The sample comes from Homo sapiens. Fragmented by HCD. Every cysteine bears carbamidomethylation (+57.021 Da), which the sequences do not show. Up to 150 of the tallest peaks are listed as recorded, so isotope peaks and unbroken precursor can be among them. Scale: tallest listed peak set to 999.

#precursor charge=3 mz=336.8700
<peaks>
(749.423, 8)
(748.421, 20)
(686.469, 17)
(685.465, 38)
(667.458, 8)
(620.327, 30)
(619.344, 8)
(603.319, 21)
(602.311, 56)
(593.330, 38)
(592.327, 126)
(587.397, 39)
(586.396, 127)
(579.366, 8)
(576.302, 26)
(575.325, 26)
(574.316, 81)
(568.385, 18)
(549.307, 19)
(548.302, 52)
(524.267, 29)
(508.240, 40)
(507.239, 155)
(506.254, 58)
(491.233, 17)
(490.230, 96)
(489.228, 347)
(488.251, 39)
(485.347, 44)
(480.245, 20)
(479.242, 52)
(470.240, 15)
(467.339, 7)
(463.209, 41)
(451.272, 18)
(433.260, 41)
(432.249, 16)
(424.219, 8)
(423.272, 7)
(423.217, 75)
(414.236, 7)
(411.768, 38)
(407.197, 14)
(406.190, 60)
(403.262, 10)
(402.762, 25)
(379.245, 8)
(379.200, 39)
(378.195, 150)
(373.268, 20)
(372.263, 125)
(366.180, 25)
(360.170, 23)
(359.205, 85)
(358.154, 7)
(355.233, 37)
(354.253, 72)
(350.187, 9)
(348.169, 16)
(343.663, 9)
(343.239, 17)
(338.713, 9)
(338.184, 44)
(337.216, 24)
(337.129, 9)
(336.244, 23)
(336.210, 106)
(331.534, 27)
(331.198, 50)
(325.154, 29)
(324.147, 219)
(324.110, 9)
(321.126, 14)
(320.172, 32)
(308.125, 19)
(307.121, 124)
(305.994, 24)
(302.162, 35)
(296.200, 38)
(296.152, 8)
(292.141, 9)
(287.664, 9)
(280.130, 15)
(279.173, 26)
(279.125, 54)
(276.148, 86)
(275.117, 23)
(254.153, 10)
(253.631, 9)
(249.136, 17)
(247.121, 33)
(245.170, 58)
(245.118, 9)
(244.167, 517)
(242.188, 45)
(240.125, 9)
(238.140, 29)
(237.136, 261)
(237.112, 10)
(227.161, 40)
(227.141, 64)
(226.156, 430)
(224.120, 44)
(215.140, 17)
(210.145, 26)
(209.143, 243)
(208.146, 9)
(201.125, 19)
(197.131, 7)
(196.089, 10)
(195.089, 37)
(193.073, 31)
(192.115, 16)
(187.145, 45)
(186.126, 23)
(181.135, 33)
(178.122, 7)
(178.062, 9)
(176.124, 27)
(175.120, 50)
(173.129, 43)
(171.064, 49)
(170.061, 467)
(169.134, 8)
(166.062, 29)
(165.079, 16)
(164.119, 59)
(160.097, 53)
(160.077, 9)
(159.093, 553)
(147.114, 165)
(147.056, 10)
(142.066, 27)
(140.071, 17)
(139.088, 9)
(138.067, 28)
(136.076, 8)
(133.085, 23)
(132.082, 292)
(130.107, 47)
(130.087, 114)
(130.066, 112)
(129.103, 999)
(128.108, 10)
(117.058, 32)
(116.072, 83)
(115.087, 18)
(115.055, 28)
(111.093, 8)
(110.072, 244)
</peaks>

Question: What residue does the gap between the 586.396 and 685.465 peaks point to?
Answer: Delta = 99.069; match: valine (V) (residue mass 99.068).

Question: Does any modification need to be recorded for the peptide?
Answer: No, nothing to report.

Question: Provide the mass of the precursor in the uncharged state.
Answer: Neutral mass = 3 × (m/z − 1.00728) = 1007.588 Da.

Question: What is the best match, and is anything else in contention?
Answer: WHVTIKPK
Certainty: fairly confident

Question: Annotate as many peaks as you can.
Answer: 147.114 = y1, 244.167 = y2, 372.263 = y3, 485.347 = y4, 586.396 = y5, 685.465 = y6, 343.239 = y6^2, 411.768 = y7^2, 324.147 = b2, 423.217 = b3, 524.267 = b4, 129.103 = y1-H2O, 130.087 = y1-NH3, 226.156 = y2-H2O, 227.141 = y2-NH3, 354.253 = y3-H2O, 355.233 = y3-NH3, 178.122 = y3-NH3^2, 467.339 = y4-H2O, 568.385 = y5-H2O, 667.458 = y6-H2O, 402.762 = y7-H2O^2, 506.254 = b4-H2O, 253.631 = b4-H2O^2, 619.344 = b5-H2O, 748.421 = b6-NH3, 296.152 = a2, 331.198 = prec-NH3^3, 320.172 = internal HVT-H2O, 338.184 = internal HVT, 451.272 = internal HVTI, 110.072 = imm. H, 159.093 = imm. W, 130.107 = y1-H2O M+1, 160.097 = imm. W M+1, 227.161 = y2-H2O M+1, 245.170 = y2 M+1, 325.154 = b2 M+1, 331.534 = prec-NH3^3 M+1, 373.268 = y3 M+1, 403.262 = y7-H2O^2 M+1, 424.219 = b3 M+1, 587.397 = y5 M+1, 686.469 = y6 M+1, 749.423 = b6-NH3 M+1

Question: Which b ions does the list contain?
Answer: b2, b3 and b4.

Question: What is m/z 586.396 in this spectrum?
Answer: m/z 586.396, ion y5, the last 5 residues (TIKPK), charge 1+.

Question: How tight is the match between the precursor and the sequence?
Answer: The expected m/z is 336.8712, making the error -3.4 ppm.